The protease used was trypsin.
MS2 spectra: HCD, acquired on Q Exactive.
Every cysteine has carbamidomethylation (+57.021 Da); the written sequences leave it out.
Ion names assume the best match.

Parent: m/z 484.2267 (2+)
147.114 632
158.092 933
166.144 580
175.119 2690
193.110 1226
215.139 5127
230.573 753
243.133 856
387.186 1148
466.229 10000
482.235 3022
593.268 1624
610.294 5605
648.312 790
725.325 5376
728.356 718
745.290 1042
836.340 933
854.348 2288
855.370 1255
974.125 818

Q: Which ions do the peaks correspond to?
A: 158.092 = y1-NH3, 175.119 = y1, 215.139 = a2, 243.133 = b2, 482.235 = y4, 593.268 = y5-NH3, 610.294 = y5, 725.325 = y6

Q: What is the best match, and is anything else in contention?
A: LEDQGSYR (0.99)

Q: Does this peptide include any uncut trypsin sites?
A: No missed cleavages.

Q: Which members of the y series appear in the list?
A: y1, y4, y5 and y6.

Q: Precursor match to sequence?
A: Computed m/z 484.2276, giving -1.9 ppm error.